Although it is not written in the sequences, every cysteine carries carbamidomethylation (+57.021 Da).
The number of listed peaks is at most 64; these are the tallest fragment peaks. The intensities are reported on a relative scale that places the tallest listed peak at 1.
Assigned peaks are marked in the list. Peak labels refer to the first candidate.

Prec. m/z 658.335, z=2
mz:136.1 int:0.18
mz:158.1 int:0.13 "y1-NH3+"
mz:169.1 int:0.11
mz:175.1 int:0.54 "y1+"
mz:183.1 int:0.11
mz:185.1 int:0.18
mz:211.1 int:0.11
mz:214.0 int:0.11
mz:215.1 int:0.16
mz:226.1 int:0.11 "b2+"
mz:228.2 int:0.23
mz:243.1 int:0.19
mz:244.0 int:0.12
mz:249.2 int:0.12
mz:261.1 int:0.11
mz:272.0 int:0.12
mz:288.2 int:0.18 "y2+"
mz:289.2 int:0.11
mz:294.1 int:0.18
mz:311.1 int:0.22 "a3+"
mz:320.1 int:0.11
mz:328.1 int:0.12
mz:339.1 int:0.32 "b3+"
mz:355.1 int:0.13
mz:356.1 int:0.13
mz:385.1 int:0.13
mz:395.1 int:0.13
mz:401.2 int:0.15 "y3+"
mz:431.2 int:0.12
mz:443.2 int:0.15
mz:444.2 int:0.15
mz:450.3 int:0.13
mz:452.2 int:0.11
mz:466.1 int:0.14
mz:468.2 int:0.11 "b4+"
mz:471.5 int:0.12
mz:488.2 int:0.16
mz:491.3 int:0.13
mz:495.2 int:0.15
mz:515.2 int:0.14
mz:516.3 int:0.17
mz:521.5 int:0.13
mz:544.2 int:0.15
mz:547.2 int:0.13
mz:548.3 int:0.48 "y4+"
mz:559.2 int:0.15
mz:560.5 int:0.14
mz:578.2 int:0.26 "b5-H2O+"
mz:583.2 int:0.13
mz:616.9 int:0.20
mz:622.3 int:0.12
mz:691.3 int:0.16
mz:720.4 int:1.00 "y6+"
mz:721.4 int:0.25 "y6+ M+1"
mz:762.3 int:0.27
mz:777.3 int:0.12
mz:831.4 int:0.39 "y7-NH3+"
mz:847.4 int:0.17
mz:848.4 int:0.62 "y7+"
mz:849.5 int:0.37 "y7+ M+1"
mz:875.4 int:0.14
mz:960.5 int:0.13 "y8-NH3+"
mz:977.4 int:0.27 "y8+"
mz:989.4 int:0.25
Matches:
- [-17.0265]-QNLEQGDFLIR (confident)
Mods: cyclisation to pyroglutamate on the N-terminus | Calculated monoisotopic mass: 1314.6568 Da | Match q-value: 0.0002 | From protein: FIST C-domain domain-containing protein (Tery_3390, Q10Z33) | Protein positions: 280-290 | Species: Trichodesmium erythraeum

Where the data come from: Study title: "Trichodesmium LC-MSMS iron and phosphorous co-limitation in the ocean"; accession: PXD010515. Sample source (organism): Trichodesmium erythraeum IMS101. Proteins were digested with trypsin. Measurements were performed with Orbitrap Fusion as the instrument. Fragment m/z values are accurate only to about 0.5.